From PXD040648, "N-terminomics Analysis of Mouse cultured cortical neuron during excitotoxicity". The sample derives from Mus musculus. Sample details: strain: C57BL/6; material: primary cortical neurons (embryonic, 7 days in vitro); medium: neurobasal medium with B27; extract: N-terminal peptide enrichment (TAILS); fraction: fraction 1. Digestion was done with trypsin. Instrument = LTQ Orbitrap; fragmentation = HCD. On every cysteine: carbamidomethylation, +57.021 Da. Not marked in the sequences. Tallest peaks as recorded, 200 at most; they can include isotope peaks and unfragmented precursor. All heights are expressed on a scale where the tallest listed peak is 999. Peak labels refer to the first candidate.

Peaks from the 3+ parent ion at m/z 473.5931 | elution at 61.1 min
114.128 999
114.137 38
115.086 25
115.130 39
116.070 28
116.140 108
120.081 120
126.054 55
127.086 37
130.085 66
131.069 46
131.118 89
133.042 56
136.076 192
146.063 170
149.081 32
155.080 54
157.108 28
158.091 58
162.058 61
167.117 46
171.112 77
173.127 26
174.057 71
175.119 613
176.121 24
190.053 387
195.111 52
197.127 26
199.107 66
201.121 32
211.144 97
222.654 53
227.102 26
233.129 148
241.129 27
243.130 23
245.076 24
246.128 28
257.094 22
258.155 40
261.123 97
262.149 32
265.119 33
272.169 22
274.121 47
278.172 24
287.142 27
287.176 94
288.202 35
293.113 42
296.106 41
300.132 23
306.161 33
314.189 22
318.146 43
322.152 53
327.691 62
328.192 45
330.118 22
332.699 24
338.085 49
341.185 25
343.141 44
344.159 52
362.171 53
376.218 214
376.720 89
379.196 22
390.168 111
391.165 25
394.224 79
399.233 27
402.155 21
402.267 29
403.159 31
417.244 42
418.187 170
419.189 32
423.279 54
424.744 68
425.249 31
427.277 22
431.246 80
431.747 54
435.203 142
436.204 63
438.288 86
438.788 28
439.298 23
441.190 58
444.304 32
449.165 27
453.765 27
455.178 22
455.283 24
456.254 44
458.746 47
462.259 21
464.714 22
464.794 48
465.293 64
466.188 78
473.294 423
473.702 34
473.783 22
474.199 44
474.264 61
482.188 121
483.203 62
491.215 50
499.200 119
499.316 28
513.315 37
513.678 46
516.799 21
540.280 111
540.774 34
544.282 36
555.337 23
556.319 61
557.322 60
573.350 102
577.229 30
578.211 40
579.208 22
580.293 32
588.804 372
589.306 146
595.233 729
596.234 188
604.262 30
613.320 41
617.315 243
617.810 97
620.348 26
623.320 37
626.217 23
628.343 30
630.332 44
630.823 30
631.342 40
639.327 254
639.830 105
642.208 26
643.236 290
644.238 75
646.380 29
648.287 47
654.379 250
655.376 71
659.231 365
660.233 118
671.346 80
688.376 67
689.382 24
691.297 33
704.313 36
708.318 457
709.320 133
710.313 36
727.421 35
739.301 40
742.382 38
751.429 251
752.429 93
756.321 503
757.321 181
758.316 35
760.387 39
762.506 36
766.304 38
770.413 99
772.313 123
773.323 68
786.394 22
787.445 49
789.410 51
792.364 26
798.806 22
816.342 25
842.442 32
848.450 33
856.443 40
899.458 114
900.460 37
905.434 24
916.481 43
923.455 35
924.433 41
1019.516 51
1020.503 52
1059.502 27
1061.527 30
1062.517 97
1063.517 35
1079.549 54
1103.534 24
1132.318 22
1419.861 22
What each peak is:
y1 +R: 175.119
y3 +LR: 444.304
y3++: 222.654
y4 +E: 573.350
y4++: 287.176
y5 +D: 688.376
y6 +V: 787.445
y6++: 394.224
y7 +E: 916.481
y7++: 458.746
y8 +Y: 1079.549
y8++: 540.280
y9++ +P: 588.804
y10++ +T: 639.327
y1-H2O: 157.108
y1-NH3: 158.091
y2-NH3: 314.189
y3-NH3: 427.277
y4-H2O: 555.337
y4-NH3: 556.319
y4-H2O++: 278.172
y5-NH3: 671.346
y6-NH3: 770.413
y7-NH3: 899.458
y8-H2O: 1061.527
y8-NH3: 1062.517
y9-NH3++: 580.293
y10-H2O++: 630.332
y10-NH3++: 630.823
a1: 114.128
int TPY-H2O: 344.159
int TPY: 362.171
int PYE: 390.168
int ELR: 399.233
int TPYE: 491.215
int PYEVD: 604.262
imm(Y): 136.076
a1 M+1: 115.130
y1 M+1: 176.121
y9++ M+1: 589.306
y10++ M+1: 639.830
y5 M+1: 689.382
y7-NH3 M+1: 900.460
y8-NH3 M+1: 1063.517
Putative IDs:
  [Dimethyl]-LTPYEVDELRR (0.90)
Mods: dimethylation on the N-terminus | Elemental formula: C63H103N17O20 | Theoretical neutral mass: 1417.7565 Da | Precursor error: +0.7 ppm | Cleavages seen: 9 of 10 | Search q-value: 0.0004 | Organism: Mus musculus | Precursor neutral mass: 1417.757 Da